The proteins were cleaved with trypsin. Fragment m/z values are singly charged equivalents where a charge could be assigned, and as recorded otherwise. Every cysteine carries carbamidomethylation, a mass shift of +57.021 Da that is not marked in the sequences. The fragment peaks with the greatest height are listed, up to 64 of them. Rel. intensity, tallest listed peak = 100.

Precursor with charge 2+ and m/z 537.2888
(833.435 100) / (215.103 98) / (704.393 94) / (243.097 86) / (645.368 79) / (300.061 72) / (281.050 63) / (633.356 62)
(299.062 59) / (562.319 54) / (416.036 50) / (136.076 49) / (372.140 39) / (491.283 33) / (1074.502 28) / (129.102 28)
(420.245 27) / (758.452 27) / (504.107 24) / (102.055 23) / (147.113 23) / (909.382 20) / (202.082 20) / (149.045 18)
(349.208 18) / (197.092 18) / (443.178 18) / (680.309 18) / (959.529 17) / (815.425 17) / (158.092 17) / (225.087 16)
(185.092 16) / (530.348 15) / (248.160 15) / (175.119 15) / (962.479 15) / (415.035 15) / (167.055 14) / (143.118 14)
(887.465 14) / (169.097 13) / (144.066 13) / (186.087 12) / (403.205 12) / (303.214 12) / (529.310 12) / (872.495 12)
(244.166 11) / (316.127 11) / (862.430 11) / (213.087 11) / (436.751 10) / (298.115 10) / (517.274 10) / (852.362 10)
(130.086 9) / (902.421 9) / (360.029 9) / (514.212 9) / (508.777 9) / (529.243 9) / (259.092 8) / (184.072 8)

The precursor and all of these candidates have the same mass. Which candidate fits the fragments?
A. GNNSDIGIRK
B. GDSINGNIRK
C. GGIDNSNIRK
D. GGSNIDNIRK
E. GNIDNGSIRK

The answer is D.

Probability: 99%
Peak annotations: y1-H2O 129.102 | y1-NH3 130.086 | y1 147.113 | b3-H2O 184.072 | b3 202.082 | b4-H2O 298.115 | y2 303.214 | b4 316.127 | y7++ 436.751 | y9++ 508.777 | y5 645.368 | y6 758.452 | y7 872.495 | y8 959.529